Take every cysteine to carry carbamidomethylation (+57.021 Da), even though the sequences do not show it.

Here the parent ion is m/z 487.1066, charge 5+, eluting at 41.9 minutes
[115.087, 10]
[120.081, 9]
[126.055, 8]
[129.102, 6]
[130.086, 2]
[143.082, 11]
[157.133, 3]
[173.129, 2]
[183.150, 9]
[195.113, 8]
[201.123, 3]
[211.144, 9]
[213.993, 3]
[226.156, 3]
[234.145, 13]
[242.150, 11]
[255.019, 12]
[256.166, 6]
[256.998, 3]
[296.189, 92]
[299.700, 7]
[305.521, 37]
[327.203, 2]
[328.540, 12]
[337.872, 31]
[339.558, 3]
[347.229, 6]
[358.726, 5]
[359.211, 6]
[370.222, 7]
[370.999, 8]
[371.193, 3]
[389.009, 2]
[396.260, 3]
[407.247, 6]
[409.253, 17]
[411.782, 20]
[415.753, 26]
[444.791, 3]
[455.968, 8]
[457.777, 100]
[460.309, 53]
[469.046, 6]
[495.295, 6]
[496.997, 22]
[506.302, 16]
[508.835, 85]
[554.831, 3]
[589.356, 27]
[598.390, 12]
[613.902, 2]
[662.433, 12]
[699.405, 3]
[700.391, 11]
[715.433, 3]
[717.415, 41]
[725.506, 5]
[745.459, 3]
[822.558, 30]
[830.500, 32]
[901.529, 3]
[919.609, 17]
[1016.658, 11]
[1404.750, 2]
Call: TPKPAPKPPPPPPLPPPLLRPVK
P(correct): 99%
Formula: C119H195N29O25; Monoisotopic mass: 2430.4879 Da; Explained intensity: 53%; Bonds covered: 11 of 22; Observed mass: 2430.497 Da
Peak annotations:
m/z 129.102: y1-H2O
m/z 130.086: y1-NH3
m/z 183.150: int PL-CO
m/z 195.113: int PP
m/z 211.144: int PL
m/z 226.156: int PK
m/z 305.521: b9 3+
m/z 327.203: b3
m/z 337.872: b10 3+
m/z 339.558: y9 3+
m/z 370.222: b11 3+
m/z 409.253: b8 2+
m/z 411.782: y7 2+
m/z 457.777: b9 2+
m/z 460.309: y8 2+
m/z 495.295: b5
m/z 506.302: b10 2+
m/z 508.835: y9 2+
m/z 554.831: b11 2+
m/z 613.902: y11 2+
m/z 662.433: y12 2+
m/z 725.506: y6
m/z 822.558: y7
m/z 919.609: y8
m/z 1016.658: y9

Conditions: The sample was taken from Homo sapiens. Protease used: trypsin. Acquired with HCD fragmentation.